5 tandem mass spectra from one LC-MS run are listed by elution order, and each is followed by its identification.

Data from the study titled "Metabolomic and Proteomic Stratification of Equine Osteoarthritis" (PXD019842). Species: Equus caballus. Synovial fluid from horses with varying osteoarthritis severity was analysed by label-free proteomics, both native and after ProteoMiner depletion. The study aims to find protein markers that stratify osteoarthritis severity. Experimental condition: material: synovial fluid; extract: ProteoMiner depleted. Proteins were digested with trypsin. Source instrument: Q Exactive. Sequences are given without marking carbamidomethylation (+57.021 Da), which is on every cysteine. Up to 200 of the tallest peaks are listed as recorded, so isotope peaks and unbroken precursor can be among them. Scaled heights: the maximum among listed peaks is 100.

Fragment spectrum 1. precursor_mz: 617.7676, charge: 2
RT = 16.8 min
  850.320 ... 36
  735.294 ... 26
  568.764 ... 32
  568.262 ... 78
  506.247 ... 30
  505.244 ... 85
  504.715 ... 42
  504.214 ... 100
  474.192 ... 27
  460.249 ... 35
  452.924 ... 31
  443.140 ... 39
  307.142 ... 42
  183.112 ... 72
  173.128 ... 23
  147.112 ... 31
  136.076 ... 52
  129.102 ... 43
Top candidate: LSSPDDDPTCK
Conf.: 99%
Molecular formula: C49H79N13O22S
Precursor error: +1.9 ppm
Intensity explained: 55%
Protein's organism: Equus caballus
Observed mass: 1233.521 Da
Identified fragments:
505.244 y4
183.112 b2-H2O
129.102 y1-H2O
307.142 y2
443.140 internal PDDD
850.320 y7
147.112 y1
506.247 y4 13C
474.192 y8²⁺
735.294 y6
173.128 a2

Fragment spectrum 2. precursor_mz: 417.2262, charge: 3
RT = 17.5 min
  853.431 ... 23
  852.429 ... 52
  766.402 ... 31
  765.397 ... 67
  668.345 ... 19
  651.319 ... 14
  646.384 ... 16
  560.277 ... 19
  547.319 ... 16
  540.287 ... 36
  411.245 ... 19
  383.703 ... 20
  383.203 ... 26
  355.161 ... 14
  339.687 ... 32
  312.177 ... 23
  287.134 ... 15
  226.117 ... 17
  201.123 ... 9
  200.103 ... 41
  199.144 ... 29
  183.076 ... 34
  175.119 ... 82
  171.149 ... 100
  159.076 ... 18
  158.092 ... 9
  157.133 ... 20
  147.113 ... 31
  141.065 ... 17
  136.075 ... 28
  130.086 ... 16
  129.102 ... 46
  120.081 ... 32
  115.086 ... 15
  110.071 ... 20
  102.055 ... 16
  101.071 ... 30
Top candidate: VVAQSPQEVHR
Conf.: 99%
Molecular formula: C53H88N18O17
Precursor error: -0.6 ppm
Intensity explained: 67%
Protein's organism: Equus caballus
Observed mass: 1248.657 Da
Identified fragments:
171.149 a2
175.119 y1
765.397 y6
852.429 y7
200.103 internal AQ
540.287 y4
766.402 y6 13C
101.071 immonium Q
199.144 b2
383.203 y6²⁺
312.177 y2
853.431 y7 13C
110.071 immonium H
383.703 y6²⁺ 13C
411.245 y3
668.345 y5
226.117 internal PQ
102.055 immonium E
287.134 internal AQS
651.319 y5-NH3
355.161 internal PQE
158.092 y1-NH3

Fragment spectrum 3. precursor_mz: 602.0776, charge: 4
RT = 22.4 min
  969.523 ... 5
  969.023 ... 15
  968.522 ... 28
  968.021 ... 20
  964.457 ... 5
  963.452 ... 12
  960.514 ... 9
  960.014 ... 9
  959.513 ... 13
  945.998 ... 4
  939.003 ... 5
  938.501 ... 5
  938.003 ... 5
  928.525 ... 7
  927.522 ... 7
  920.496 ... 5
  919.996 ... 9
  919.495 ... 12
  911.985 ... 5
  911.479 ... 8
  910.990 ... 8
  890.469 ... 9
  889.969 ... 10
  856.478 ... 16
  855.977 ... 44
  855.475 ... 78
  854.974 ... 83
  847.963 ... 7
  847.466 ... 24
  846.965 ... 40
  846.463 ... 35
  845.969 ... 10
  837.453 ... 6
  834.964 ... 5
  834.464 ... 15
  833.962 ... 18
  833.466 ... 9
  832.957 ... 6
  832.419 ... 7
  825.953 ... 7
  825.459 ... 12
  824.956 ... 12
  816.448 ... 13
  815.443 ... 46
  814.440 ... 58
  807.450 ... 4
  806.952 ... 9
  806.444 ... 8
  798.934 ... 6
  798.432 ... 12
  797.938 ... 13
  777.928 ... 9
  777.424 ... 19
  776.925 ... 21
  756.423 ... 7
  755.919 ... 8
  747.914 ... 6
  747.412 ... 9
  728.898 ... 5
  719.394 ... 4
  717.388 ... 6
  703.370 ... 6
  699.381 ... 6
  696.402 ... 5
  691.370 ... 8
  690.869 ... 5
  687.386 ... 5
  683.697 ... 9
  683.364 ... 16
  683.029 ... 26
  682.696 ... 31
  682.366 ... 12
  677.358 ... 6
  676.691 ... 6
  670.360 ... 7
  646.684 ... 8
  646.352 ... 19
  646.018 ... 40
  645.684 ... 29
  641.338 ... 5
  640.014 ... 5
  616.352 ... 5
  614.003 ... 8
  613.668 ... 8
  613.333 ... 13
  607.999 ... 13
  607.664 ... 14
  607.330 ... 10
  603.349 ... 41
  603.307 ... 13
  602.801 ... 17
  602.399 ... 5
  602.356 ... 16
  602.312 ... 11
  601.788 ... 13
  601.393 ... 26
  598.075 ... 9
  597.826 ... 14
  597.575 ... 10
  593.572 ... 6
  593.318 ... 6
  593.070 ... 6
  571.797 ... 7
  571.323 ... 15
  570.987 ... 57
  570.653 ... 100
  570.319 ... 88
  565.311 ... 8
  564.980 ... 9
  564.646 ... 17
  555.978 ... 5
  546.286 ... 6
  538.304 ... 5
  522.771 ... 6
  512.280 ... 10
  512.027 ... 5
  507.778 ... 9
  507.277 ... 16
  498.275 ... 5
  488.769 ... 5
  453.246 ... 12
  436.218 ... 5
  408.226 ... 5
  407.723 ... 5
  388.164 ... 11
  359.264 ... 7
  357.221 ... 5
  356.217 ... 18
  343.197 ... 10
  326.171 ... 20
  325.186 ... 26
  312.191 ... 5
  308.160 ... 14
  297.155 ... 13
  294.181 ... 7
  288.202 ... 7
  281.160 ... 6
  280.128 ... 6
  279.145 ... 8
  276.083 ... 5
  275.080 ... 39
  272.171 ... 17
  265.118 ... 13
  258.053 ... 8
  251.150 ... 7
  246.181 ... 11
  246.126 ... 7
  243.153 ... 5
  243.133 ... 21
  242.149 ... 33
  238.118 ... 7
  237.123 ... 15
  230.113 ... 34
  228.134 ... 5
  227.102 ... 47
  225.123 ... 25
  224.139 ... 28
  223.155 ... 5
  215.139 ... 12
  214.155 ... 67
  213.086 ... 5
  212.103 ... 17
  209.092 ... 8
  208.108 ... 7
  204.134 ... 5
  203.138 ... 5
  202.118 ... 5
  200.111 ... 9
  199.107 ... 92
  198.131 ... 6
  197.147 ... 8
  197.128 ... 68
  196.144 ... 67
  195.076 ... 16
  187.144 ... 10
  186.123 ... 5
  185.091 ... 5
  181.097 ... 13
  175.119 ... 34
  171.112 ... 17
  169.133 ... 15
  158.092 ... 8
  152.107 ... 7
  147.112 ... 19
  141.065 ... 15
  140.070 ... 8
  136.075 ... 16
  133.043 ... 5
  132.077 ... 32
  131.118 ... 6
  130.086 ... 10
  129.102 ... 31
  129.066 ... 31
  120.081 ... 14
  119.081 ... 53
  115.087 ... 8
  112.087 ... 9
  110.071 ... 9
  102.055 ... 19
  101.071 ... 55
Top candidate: QLTQPEPTLVREPTQATSRPR
Conf.: 99%
Molecular formula: C102H173N33O34
Precursor error: -0.4 ppm
Intensity explained: 45%
Protein's organism: Equus caballus
Observed mass: 2404.281 Da
Identified fragments:
570.653 y15³⁺ 13C
570.319 y15³⁺
854.974 y15²⁺
855.475 y15²⁺ 13C
214.155 a2
570.987 y15³⁺ 13C2
101.071 a1
855.977 y15²⁺ 13C2
846.965 y15-NH3²⁺ 13C
646.018 y17³⁺ 13C
846.463 y15-NH3²⁺
175.119 y1
242.149 b2
645.684 y17³⁺
224.139 b2-H2O
968.522 y17²⁺ 13C
325.186 b3-H2O
225.123 b2-NH3
847.466 y15-NH3²⁺ 13C2
968.021 y17²⁺
326.171 b3-NH3
646.352 y17³⁺ 13C2
102.055 immonium E
272.171 y2
507.277 y9²⁺
856.478 y15²⁺ 13C3
969.023 y17²⁺ 13C2
571.323 y15³⁺ 13C3
597.826 prec-NH3⁴⁺
959.513 y17-NH3²⁺
613.333 y16³⁺
797.938 y14-NH3²⁺
453.246 b4-H2O
798.432 y14-NH3²⁺ 13C
919.495 y16²⁺
343.197 b3
845.969 y15-H2O²⁺
597.575 prec-H2O⁴⁺
598.075 prec-NH3⁴⁺ 13C
960.014 y17-NH3²⁺ 13C
507.778 y9²⁺ 13C
112.087 immonium R-NH3
806.952 y14²⁺ 13C
960.514 y17-NH3²⁺ 13C2
747.412 y13-NH3²⁺
919.996 y16²⁺ 13C
691.370 y12-NH3²⁺ 13C
613.668 y16³⁺ 13C
806.444 y14²⁺
910.990 y16-NH3²⁺
158.092 y1-NH3
646.684 y17³⁺ 13C3
755.919 y13²⁺
614.003 y16³⁺ 13C2
756.423 y13²⁺ 13C
571.797 y10²⁺
670.360 y6-NH3
847.963 y15-NH3²⁺ 13C3
294.181 internal PTL-H2O
798.934 y14-NH3²⁺ 13C2
747.914 y13-NH3²⁺ 13C
699.381 y12²⁺
969.523 y17²⁺ 13C3
616.352 y5
687.386 y6
408.226 y7²⁺
690.869 y12-NH3²⁺
696.402 internal PTLVRE
920.496 y16²⁺ 13C2
498.275 y4-NH3
641.338 y11-NH3²⁺
312.191 internal PTL
243.153 b2 13C
807.450 y14²⁺ 13C2
945.998 b17²⁺

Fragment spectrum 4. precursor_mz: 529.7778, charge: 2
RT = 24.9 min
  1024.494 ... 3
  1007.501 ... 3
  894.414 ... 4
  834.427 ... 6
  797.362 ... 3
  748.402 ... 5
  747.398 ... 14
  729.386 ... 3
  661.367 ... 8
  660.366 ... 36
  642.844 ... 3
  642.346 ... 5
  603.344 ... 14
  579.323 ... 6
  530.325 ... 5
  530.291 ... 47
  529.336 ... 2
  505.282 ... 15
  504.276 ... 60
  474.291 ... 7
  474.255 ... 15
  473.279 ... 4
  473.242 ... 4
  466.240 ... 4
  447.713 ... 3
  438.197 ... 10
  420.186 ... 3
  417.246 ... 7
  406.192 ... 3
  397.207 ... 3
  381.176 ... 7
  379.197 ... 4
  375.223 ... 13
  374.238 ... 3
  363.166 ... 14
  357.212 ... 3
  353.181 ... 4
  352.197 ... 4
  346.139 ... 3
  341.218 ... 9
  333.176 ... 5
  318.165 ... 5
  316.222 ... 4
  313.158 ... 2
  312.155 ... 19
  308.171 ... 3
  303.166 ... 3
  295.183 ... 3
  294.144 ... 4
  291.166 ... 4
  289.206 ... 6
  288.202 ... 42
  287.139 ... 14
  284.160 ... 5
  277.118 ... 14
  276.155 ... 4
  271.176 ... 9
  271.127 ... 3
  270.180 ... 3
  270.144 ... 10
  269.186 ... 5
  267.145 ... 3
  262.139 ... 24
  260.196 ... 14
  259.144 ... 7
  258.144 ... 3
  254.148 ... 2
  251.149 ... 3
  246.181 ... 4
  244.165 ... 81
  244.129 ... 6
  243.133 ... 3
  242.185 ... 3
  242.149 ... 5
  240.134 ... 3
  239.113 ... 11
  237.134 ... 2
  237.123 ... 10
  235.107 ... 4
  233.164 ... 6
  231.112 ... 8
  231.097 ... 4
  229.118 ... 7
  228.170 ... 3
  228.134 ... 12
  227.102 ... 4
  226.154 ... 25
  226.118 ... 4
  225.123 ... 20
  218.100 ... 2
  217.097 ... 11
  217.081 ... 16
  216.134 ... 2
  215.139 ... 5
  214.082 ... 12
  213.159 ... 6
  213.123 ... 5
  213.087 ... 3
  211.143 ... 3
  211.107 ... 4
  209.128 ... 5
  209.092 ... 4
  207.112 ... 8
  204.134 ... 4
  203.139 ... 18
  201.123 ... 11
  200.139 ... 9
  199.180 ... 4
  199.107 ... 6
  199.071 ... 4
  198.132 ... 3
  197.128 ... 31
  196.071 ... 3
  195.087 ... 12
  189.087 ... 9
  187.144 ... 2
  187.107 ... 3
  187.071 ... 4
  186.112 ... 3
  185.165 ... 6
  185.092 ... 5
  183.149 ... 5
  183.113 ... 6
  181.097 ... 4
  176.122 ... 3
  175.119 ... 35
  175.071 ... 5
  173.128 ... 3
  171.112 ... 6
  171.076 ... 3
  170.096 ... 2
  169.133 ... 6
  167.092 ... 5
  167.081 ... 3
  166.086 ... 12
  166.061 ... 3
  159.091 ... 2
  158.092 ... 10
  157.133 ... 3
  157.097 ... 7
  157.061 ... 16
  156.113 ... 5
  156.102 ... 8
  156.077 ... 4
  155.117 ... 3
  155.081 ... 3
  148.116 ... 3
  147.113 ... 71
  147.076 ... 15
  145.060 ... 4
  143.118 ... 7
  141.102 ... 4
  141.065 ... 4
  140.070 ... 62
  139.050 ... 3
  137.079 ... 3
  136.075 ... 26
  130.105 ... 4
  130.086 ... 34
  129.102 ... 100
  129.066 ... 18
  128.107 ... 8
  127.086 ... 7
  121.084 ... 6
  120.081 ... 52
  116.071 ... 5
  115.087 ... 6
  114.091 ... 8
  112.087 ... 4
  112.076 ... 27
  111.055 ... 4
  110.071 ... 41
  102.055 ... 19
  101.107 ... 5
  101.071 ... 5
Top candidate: [-17.0265]-QLSSGVSEIR
Conf.: 99%
Molecular formula: C44H75N13O17
Precursor error: +0.6 ppm
Intensity explained: 24%
Protein's organism: Equus caballus
Observed mass: 1057.541 Da
Identified fragments:
504.276 y4
288.202 y2
660.366 y6
175.119 y1
197.128 a2
225.123 b2
312.155 b3
102.055 immonium E
505.282 y4 13C
603.344 y5
747.398 y7
438.197 b5-H2O
158.092 y1-NH3
271.176 y2-NH3
661.367 y6 13C
207.112 b2-H2O
381.176 b4-H2O
417.246 y3
244.129 internal SGV
289.206 y2 13C
834.427 y8
101.071 immonium Q
748.402 y7 13C
284.160 a3
294.144 b3-H2O
226.118 internal SGV-H2O
112.087 immonium R-NH3
729.386 y7-H2O
198.132 a2 13C
176.122 y1 13C
313.158 b3 13C

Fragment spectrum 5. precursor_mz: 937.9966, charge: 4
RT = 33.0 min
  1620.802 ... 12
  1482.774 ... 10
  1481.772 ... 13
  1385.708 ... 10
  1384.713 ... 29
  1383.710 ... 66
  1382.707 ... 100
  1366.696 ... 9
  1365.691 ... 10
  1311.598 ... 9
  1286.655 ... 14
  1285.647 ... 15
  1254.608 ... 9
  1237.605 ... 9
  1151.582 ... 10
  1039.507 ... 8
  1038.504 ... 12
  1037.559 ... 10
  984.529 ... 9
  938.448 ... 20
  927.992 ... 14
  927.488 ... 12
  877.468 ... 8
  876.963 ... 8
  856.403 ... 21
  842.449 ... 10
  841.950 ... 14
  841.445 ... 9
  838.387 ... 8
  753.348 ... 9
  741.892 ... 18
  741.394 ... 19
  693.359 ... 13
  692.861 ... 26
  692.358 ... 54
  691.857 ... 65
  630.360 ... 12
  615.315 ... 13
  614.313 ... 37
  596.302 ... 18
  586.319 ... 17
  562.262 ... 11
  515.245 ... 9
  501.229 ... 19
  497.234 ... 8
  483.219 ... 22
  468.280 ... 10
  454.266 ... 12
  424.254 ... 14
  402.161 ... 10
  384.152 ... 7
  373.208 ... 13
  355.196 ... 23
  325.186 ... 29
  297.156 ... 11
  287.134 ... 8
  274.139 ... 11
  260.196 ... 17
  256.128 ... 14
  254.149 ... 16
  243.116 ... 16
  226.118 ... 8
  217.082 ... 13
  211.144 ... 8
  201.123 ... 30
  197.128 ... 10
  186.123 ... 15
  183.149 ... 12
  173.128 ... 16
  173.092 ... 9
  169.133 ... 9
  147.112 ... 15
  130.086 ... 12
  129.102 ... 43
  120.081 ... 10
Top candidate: VGSAADIPINVSETDLSLLTATVVPPSGREEPCLLK
Conf.: 90%
Molecular formula: C163H274N42O56S
Precursor error: -0.8 ppm
Intensity explained: 78%
Protein's organism: Equus caballus
Observed mass: 3747.957 Da
Identified fragments:
1382.707 y12
1383.710 y12 13C
691.857 y12²⁺
692.358 y12²⁺ 13C
129.102 a2
614.313 b7
201.123 internal LS
1384.713 y12 13C2
325.186 internal PIN
692.861 y12²⁺ 13C2
483.219 b6-H2O
741.394 y13²⁺
501.229 b6
596.302 b7-H2O
741.892 y13²⁺ 13C
260.196 y2
586.319 a7
173.128 internal LS-CO
1285.647 y11
147.112 y1
256.128 internal TAT-H2O
841.950 y15²⁺ 13C
424.254 internal PINV
1286.655 y11 13C
927.992 y17²⁺ 13C
693.359 y12²⁺ 13C3
217.082 internal SE
615.315 b7 13C
373.208 internal TATV
1481.772 y13
927.488 y17²⁺
630.360 y5
183.149 internal IP-CO
130.086 y1-NH3
297.156 b4-H2O
274.139 internal TAT
1385.708 y12 13C3
842.449 y15²⁺ 13C2
197.128 internal VP
1037.559 b11
1365.691 y12-NH3
1482.774 y13 13C
173.092 internal TA
841.445 y15²⁺
169.133 internal VP-CO
1366.696 y12-NH3 13C
877.468 y16²⁺ 13C
211.144 internal IP
876.963 y16²⁺
226.118 b3-H2O
287.134 internal GSAA